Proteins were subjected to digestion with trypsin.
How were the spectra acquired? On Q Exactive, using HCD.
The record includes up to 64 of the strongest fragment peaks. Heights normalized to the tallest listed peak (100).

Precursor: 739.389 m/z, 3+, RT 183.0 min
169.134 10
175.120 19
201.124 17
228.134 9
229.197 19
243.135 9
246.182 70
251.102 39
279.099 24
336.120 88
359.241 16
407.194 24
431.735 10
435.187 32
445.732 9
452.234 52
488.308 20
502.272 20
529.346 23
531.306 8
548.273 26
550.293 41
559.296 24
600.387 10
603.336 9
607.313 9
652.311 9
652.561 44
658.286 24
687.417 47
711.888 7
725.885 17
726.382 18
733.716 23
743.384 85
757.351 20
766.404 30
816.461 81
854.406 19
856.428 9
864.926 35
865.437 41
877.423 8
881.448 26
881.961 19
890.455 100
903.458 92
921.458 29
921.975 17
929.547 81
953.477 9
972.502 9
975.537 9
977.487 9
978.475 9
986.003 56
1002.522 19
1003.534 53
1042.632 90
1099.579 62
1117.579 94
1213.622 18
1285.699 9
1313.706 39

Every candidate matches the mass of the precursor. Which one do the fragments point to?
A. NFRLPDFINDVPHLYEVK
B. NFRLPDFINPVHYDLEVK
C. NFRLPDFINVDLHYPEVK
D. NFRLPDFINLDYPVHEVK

Answer: B

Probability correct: 0.99
Annotation: int IN at 228.134; int LE at 243.135; y2 at 246.182; b7++ at 445.732; y7++ at 452.234; y4 at 488.308; b8++ at 502.272; b4 at 531.306; y9++ at 550.293; b9++ at 559.296; y5 at 603.336; y10++ at 607.313; b12++ at 725.885; b12++ isotope at 726.382; parent-NH3+++ at 733.716; b6 at 743.384; y6 at 766.404; b14-NH3++ at 856.428; b14++ at 864.926; b7 at 890.455; y7 at 903.458; b15++ at 921.458; a8 at 975.537; b16-NH3++ at 977.487; b16++ at 986.003; y8 at 1002.522; b8 at 1003.534; y9 at 1099.579; b9 at 1117.579; y10 at 1213.622; a11 at 1285.699; b11 at 1313.706
Likely interfering peptide: DYGVLLESAGIALR (2+, m/z 738.91): y1 at 175.120; b2 at 279.099; b3 at 336.120; y3 at 359.241; b4 at 435.187; y5 at 529.346; b5 at 548.273; y6 at 600.387; y7 at 687.417; y8 at 816.461; y9 at 929.547; y10 at 1042.632